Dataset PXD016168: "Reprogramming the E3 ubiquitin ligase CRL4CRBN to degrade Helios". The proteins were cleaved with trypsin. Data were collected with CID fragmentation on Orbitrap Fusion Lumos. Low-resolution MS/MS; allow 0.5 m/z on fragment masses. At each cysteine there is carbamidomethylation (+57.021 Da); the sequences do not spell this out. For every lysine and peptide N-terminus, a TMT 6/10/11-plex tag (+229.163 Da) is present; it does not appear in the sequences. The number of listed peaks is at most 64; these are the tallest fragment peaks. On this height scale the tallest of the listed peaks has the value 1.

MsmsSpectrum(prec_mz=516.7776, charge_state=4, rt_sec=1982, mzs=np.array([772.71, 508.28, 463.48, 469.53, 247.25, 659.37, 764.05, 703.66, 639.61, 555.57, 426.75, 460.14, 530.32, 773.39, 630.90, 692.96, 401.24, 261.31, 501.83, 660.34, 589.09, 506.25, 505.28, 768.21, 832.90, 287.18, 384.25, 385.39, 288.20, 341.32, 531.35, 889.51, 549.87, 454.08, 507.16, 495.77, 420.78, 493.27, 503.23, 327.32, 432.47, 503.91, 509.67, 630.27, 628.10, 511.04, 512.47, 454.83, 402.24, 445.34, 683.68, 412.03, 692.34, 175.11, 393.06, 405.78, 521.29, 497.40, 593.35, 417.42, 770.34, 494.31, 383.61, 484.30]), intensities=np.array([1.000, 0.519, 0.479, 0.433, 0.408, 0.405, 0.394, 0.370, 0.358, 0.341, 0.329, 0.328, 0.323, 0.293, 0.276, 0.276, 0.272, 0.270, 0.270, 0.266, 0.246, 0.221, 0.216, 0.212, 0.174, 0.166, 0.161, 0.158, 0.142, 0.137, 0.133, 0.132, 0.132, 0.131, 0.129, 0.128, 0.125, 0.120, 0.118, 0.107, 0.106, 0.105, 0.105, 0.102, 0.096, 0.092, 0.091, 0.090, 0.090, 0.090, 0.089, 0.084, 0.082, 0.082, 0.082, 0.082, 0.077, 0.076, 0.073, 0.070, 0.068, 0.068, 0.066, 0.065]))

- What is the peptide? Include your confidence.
  GPHCERPLTQEELLR, 99%

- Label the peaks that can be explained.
  772.71 -> y12^2+ | 469.53 -> b10^3+ | 659.37 -> y5 | 703.66 -> b10^2+ | 639.61 -> b9^2+ | 555.57 -> b12^3+ | 426.75 -> b9^3+ | 530.32 -> y4 | 401.24 -> y3 | 261.31 -> b3^2+ | 589.09 -> b8^2+ | 768.21 -> b11^2+ | 287.18 -> b1 | 384.25 -> b2 | 341.32 -> b4^2+ | 531.35 -> y4 isotope | 549.87 -> y9^2+ | 493.27 -> a3 | 503.23 -> b3-H2O | 628.10 -> y10^2+ | 402.24 -> y3 isotope | 692.34 -> y11^2+ | 175.11 -> y1 | 405.78 -> b5^2+ | 521.29 -> b3 | 770.34 -> y6-NH3